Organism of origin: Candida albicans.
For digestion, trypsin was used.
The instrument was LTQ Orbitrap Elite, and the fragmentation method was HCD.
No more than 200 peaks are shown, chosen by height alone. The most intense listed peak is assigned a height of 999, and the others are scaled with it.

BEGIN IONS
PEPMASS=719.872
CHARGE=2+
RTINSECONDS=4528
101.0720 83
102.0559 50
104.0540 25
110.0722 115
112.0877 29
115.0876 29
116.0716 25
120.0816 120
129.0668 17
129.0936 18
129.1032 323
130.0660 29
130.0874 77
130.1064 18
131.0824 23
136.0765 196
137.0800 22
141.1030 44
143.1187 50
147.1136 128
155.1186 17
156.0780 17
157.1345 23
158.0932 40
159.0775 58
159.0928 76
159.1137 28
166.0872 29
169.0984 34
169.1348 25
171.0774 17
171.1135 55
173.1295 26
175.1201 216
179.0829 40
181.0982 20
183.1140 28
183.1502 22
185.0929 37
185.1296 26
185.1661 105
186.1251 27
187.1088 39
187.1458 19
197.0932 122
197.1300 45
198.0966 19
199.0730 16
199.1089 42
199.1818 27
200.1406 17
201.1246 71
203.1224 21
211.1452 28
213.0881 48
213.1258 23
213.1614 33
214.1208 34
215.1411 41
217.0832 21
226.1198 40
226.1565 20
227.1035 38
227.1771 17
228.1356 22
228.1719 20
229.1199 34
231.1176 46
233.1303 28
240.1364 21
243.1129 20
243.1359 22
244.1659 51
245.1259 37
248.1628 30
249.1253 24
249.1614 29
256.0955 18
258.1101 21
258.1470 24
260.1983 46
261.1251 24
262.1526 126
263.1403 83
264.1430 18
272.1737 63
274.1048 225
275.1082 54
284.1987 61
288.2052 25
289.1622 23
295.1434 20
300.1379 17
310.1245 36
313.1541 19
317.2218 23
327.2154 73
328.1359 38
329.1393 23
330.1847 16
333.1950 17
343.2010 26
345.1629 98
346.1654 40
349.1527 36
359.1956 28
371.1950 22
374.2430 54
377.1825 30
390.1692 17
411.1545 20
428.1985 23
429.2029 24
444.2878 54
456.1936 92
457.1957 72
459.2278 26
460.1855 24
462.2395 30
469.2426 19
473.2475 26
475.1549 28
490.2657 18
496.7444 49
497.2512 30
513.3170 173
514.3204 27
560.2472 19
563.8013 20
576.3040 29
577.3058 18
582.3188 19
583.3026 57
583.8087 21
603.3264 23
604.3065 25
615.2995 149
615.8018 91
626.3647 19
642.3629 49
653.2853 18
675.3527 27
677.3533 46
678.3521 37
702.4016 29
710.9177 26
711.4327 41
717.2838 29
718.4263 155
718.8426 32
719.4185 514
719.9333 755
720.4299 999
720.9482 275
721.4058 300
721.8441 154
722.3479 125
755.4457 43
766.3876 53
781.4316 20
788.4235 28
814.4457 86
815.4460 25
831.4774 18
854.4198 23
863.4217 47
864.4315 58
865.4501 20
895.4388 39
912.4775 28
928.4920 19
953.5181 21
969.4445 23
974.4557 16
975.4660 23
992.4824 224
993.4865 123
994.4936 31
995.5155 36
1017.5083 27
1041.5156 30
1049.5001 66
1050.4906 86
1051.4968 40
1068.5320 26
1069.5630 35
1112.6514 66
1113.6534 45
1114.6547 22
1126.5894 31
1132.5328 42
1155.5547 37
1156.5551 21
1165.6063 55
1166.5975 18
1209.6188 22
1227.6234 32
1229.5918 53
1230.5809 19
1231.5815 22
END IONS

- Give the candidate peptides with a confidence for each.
  LGIYPEYVNQSR (prob. 0.99)

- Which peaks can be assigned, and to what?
  imm. Q: 101.07
imm. E: 102.06
imm. R-NH3: 112.09
imm. Y: 136.08
imm. Y M+1: 137.08
a2: 143.12
y1-NH3: 158.09
b2: 171.11
y1: 175.12
y2-NH3: 245.13
y2: 262.15
b3: 284.20
y8++: 496.74
y5: 603.33
y6: 766.39
y7: 895.44
y8-NH3: 975.47
y8: 992.48
y8 M+1: 993.49
y8 M+2: 994.49
y9: 1155.55
y9 M+1: 1156.56
Likely interfering peptide: TGDIGEWTSDGGLK, 2+, precursor 718.34. Ions: y1 147.11, b2 159.08, y2 260.20, b3 274.10, y3 317.22, y4 374.24, y6 576.30, y7 677.35, y10 1049.50